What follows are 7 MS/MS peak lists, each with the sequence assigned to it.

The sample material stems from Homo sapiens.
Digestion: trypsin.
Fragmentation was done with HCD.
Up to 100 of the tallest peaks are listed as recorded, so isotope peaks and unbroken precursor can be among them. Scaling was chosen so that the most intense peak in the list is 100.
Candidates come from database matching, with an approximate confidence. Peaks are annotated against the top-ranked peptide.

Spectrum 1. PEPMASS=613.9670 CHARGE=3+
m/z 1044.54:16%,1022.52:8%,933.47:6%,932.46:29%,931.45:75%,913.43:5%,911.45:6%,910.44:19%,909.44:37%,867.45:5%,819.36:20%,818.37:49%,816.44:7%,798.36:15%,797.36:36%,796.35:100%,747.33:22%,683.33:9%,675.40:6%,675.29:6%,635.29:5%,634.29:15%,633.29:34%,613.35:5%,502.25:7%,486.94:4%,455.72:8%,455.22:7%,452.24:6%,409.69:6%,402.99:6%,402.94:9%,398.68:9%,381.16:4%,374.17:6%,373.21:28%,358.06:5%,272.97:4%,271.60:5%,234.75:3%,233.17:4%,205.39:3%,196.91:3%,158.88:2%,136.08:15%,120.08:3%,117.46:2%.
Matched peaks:
373.21	y(3)
502.25	y(4)
633.29	y(5)
796.35	y(6)
398.68	y(6) 2+
909.44	y(7)
455.22	y(7) 2+
1022.52	y(8)
747.33	b(7)
374.17	b(7) 2+
818.37	b(8)
409.69	b(8) 2+
931.45	b(9)
1044.54	b(10)
913.43	b(9)-H2O
136.08	imm(Y)
634.29	y(5) isotope
635.29	y(5) 2nd isotope
797.36	y(6) isotope
798.36	y(6) 2nd isotope
910.44	y(7) isotope
932.46	b(9) isotope
Peptide call: KM(ox)IDAGDALIYMEPEK (fairly high, 90%)
Bond coverage: 7 of 15
Organism: Homo sapiens
Observed mass: 1838.879 Da

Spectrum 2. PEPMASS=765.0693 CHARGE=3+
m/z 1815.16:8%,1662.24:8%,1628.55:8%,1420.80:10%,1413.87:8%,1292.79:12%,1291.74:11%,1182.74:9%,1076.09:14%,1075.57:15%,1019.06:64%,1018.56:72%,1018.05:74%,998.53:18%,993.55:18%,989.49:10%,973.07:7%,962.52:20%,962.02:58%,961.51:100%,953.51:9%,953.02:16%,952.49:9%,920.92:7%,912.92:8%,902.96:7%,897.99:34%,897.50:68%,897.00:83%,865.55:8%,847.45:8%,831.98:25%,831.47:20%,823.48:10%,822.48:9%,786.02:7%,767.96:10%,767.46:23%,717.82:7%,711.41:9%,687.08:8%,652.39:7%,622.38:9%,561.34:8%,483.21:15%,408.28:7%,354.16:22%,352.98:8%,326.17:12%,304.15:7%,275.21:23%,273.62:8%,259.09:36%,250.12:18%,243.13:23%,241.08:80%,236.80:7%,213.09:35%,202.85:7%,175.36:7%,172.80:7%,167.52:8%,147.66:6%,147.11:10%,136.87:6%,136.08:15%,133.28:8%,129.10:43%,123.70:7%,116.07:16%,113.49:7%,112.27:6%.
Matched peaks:
147.11	y(1)
275.21	y(2)
622.38	y(5)
993.55	y(8)
561.34	y(9) 2+
1291.74	y(11)
1420.80	y(12)
767.46	y(13) 2+
831.47	y(14) 2+
897.00	y(15) 2+
961.51	y(16) 2+
1018.05	y(17) 2+
1075.57	y(18) 2+
259.09	b(2)
129.10	y(1)-H2O
822.48	y(14)-H2O 2+
952.49	y(16)-H2O 2+
953.02	y(16)-NH3 2+
241.08	b(2)-H2O
354.16	b(3)-H2O
483.21	b(4)-H2O
116.07	a(1)
243.13	internal LE
136.08	imm(Y)
767.96	y(13) 2+ isotope
897.50	y(15) 2+ isotope
897.99	y(15) 2+ 2nd isotope
962.02	y(16) 2+ isotope
962.52	y(16) 2+ 2nd isotope
1018.56	y(17) 2+ isotope
1019.06	y(17) 2+ 2nd isotope
Peptide call: (ac)-TDLEMQIEGLKEELAYLKK (high, 99%)
Bond coverage: 13 of 18
Organism: Homo sapiens
Observed mass: 2292.186 Da

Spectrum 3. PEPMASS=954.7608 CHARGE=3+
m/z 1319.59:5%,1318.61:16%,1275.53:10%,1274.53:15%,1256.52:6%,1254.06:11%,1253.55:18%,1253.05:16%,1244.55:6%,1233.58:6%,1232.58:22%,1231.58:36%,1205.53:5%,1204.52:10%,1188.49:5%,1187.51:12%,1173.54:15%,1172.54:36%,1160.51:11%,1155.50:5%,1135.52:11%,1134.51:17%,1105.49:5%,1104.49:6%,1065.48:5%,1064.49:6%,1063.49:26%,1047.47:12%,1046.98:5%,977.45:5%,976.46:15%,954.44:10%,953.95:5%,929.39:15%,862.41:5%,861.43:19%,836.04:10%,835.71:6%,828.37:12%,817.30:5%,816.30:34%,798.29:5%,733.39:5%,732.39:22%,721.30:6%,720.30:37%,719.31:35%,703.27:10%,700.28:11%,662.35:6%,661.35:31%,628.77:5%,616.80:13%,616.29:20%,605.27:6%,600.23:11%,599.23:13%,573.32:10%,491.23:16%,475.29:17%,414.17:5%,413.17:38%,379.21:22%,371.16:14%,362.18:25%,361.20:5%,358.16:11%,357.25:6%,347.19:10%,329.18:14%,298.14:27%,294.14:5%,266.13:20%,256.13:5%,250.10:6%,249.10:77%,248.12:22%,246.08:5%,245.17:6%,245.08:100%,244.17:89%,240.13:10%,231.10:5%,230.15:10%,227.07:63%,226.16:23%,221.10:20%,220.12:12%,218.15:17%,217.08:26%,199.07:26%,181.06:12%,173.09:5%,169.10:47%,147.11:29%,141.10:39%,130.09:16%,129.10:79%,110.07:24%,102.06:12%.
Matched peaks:
147.11	y(1)
218.15	y(2)
347.19	y(3)
475.29	y(4)
661.35	y(6)
732.39	y(7)
861.43	y(8)
976.46	y(9)
1063.49	y(10)
1134.51	y(11)
1231.58	y(12)
616.29	y(12) 2+
1318.61	y(13)
1046.98	y(20) 2+
1104.49	y(21) 2+
1204.52	y(23) 2+
1253.05	y(24) 2+
835.71	y(24) 3+
245.08	b(2)
358.16	b(3)
129.10	y(1)-H2O
130.09	y(1)-NH3
329.18	y(3)-H2O
1160.51	y(22)-NH3 2+
1244.55	y(24)-NH3 2+
227.07	b(2)-H2O
102.06	a(1)
217.08	a(2)
256.13	internal SPA
298.14	internal PAE
371.16	internal PASD
413.17	internal PAEN(deam)
599.23	internal PAEN(deam)GE
246.08	b(2) isotope
414.17	internal PAEN(deam) isotope
616.80	y(12) 2+ isotope
662.35	y(6) isotope
733.39	y(7) isotope
1064.49	y(10) isotope
1135.52	y(11) isotope
1232.58	y(12) isotope
1233.58	y(12) 2nd isotope
1253.55	y(24) 2+ isotope
1254.06	y(24) 2+ 2nd isotope
Peptide call: EDLPAEN(deam)GETKTEESPASDEAGEKEAK (high, 99%)
Bond coverage: 17 of 26
Organism: Homo sapiens
Observed mass: 2861.261 Da

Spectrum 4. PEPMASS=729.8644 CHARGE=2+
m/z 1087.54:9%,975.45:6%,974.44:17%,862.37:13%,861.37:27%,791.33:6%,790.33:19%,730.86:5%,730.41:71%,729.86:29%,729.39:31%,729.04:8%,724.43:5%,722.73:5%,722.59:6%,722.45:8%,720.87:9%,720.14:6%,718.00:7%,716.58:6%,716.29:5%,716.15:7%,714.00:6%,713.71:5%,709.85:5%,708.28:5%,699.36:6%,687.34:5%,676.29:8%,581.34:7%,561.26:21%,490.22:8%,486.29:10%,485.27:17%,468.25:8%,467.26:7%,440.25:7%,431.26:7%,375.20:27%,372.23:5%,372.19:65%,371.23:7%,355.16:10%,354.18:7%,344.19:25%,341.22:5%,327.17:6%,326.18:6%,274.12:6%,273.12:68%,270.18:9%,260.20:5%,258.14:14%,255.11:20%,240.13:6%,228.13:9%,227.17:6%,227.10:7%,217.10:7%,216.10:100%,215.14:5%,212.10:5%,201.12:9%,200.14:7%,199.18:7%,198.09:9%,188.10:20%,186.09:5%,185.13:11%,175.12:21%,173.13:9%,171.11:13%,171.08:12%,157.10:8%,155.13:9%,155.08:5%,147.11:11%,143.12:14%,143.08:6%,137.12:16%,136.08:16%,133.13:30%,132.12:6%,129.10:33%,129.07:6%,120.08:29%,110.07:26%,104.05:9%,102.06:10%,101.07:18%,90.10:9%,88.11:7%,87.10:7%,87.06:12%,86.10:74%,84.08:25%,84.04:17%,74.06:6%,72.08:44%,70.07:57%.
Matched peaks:
175.12	y(1)
375.20	y(3)
490.22	y(4)
561.26	y(5)
676.29	y(6)
790.33	y(7)
861.37	y(8)
974.44	y(9)
1087.54	y(10)
216.10	b(2)
273.12	b(3)
372.19	b(4)
485.27	b(5)
198.09	b(2)-H2O
255.11	b(3)-H2O
354.18	b(4)-H2O
355.16	b(4)-NH3
467.26	b(5)-H2O
468.25	b(5)-NH3
87.06	a(1)
188.10	a(2)
344.19	a(4)
729.86	precursor 2+
129.10	internal GV-CO
157.10	internal GV
185.13	internal LA
186.09	internal AN
199.18	internal IL-CO
227.17	internal IL
240.13	internal TGV-H2O
258.14	internal TGV
270.18	internal GVI
371.23	internal TGVI
72.08	imm(V)
74.06	imm(T)
84.04	imm(E-H2O)
86.10	imm(L/I)
102.06	imm(E)
87.10	imm(L/I) isotope
217.10	b(2) isotope
274.12	b(3) isotope
791.33	y(7) isotope
862.37	y(8) isotope
975.45	y(9) isotope
Peptide call: NTGVILANDAN(deam)AER (high, 99%)
Bond coverage: 11 of 13
Organism: Homo sapiens
Observed mass: 1457.714 Da

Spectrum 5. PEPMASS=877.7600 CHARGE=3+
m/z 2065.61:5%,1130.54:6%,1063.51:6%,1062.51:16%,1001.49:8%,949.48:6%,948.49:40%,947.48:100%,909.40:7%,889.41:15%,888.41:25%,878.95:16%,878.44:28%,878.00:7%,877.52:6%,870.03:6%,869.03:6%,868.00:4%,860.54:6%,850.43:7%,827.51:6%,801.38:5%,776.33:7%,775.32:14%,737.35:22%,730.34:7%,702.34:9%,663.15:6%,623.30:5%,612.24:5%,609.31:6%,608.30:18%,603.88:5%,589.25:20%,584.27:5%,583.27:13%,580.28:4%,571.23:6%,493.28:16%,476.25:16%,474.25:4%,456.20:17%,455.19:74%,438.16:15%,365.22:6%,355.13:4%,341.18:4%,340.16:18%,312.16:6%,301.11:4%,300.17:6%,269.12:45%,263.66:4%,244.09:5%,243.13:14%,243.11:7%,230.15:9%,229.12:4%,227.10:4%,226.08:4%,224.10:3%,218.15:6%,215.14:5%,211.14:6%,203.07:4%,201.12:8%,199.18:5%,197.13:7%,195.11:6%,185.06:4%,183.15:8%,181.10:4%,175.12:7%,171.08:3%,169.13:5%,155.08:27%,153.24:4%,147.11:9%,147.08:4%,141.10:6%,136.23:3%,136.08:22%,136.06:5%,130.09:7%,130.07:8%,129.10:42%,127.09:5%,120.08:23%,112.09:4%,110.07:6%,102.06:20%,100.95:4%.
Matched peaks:
147.11	y(1)
218.15	y(2)
365.22	y(3)
493.28	y(4)
608.30	y(5)
737.35	y(6)
850.43	y(7)
947.48	y(8)
474.25	y(8) 2+
1062.51	y(9)
589.25	b(5)
775.32	b(6)
888.41	b(7)
1001.49	b(8)
1130.54	b(9)
129.10	y(1)-H2O
130.09	y(1)-NH3
201.12	y(2)-NH3
476.25	y(4)-NH3
571.23	b(5)-H2O
203.07	a(2)
243.11	internal GNA
269.12	internal PGN
301.11	internal NAD
340.16	internal PGNA
455.19	internal PGNAD
583.27	internal PLEDQ
730.34	internal PLEDQF
102.06	imm(E)
120.08	imm(F)
584.27	internal PLEDQ isotope
609.31	y(5) isotope
776.33	b(6) isotope
889.41	b(7) isotope
948.49	y(8) isotope
949.48	y(8) 2nd isotope
1063.51	y(9) isotope
Peptide call: DDTKEWLIEVPGNADPLEDQFAK selected as M+1 (fairly high, 90%)
Bond coverage: 14 of 22
Organism: Homo sapiens
Observed mass: 2630.258 Da (M+1 peak)

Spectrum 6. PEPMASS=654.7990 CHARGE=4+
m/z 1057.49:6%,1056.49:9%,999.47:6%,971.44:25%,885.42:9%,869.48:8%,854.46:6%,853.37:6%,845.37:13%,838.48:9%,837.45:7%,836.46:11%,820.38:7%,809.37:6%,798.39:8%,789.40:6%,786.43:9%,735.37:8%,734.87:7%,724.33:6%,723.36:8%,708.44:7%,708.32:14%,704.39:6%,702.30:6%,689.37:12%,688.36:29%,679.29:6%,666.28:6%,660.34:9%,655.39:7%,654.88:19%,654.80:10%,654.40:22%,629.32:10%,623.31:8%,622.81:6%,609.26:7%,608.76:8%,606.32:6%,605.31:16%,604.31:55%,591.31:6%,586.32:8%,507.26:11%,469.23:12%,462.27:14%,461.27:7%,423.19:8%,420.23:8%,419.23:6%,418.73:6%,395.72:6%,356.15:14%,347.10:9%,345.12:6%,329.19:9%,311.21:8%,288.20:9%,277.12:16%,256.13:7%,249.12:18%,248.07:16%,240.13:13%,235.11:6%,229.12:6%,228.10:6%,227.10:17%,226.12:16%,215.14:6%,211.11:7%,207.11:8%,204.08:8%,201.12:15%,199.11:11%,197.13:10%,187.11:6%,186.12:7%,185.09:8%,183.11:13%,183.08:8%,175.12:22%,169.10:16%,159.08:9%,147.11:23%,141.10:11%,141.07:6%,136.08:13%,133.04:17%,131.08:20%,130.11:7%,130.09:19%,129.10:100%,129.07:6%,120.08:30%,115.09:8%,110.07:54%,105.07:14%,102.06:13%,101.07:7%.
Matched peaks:
147.11	y(1)
420.23	y(3)
507.26	y(4)
604.31	y(5)
798.39	y(7)
885.42	y(8)
999.47	y(9)
1056.49	y(10)
608.76	y(11) 2+
666.28	y(12) 2+
854.46	b(7)
809.37	b(14) 2+
129.10	y(1)-H2O
130.09	y(1)-NH3
724.33	y(6)-NH3
240.13	b(2)-H2O
723.36	b(6)-H2O
836.46	b(7)-H2O
837.45	b(7)-NH3
418.73	b(7)-H2O 2+
102.06	a(1)
654.80	precursor 4+
345.12	internal PSC(cam)
347.10	internal C(cam)AD
356.15	internal PEE
469.23	internal PEEL
110.07	imm(H)
133.04	imm(C(cam))
130.11	y(1)-H2O isotope
419.23	b(7)-H2O 2+ isotope
605.31	y(5) isotope
606.32	y(5) 2nd isotope
609.26	y(11) 2+ isotope
1057.49	y(10) isotope
Peptide call: EKKPEELISC(cam)ADC(cam)GNSGHPSC(cam)LK (high, 99%)
Bond coverage: 11 of 22
Organism: Homo sapiens
Observed mass: 2615.167 Da

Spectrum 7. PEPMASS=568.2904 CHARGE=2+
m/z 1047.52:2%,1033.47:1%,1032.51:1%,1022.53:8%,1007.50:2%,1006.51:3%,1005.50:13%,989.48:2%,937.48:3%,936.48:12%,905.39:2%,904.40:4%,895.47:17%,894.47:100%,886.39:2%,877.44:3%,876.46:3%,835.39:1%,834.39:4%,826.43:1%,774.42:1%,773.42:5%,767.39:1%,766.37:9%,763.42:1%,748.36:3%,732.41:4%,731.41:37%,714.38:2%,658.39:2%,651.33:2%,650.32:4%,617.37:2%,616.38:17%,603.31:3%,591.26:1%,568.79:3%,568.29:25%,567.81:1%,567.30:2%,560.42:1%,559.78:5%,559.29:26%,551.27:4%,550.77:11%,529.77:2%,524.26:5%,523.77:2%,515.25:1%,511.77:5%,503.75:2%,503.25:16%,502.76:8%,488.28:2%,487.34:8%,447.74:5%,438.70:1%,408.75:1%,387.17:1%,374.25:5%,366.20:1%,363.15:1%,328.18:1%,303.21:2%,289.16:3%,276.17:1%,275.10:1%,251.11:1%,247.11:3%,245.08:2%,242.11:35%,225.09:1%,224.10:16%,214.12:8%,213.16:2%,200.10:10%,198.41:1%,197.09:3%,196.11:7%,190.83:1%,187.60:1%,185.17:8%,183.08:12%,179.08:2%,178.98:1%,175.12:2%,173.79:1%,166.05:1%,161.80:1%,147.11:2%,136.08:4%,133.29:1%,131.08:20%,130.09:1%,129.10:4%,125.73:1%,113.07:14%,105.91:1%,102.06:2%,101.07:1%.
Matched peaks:
147.11	y(1)
303.21	y(2)
374.25	y(3)
487.34	y(4)
616.38	y(5)
731.41	y(6)
366.20	y(6) 2+
894.47	y(7)
447.74	y(7) 2+
1022.53	y(8)
511.77	y(8) 2+
242.11	b(2)
989.48	b(8)
129.10	y(1)-H2O
130.09	y(1)-NH3
714.38	y(6)-NH3
876.46	y(7)-H2O
877.44	y(7)-NH3
1005.50	y(8)-NH3
502.76	y(8)-H2O 2+
503.25	y(8)-NH3 2+
224.10	b(2)-H2O
225.09	b(2)-NH3
387.17	b(3)-H2O
214.12	a(2)
559.29	precursor-H2O 2+
568.29	precursor 2+
245.08	internal DE
101.07	imm(Q)
102.06	imm(E)
136.08	imm(Y)
559.78	precursor-H2O 2+ isotope
732.41	y(6) isotope
895.47	y(7) isotope
1006.51	y(8)-NH3 isotope
Peptide call: (ac)-AQYDELARK (high, 99%)
Bond coverage: 8 of 8
Organism: Homo sapiens
Observed mass: 1134.566 Da